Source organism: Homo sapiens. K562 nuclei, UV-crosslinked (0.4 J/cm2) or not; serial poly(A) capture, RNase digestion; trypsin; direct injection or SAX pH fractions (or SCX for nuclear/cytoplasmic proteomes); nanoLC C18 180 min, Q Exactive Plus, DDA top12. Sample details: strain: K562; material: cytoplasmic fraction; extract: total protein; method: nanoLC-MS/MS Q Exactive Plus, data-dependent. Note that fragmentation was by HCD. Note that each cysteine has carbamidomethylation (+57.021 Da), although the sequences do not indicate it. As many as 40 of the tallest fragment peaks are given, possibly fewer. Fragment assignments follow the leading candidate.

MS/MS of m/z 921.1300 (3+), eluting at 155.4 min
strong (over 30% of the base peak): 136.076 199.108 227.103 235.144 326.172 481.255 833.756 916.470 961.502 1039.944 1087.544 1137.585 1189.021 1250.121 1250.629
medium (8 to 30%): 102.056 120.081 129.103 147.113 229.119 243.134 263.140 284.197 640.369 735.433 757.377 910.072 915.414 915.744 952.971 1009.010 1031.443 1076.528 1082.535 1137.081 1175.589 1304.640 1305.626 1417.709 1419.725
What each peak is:
ion	m/z
y1	147.113
y8	961.502
y8²⁺	481.255
y9	1076.528
y10	1175.589
y11	1304.640
y12	1417.709
y19²⁺	1087.544
y20²⁺	1137.081
y22²⁺	1250.121
y22³⁺	833.756
b2	263.140
y1-H2O	129.103
a2	235.144
internal VPE	326.172
imm. E	102.056
imm. Y	136.076
y22²⁺ 13C	1250.629
Peptide: YVPEVSALDQEIIEVDPDTKEMLK, probability 90%
Monoisotopic mass: 2760.3779 Da
Cleavages seen: 9 of 23
Species: Homo sapiens
Observed mass: 2760.368 Da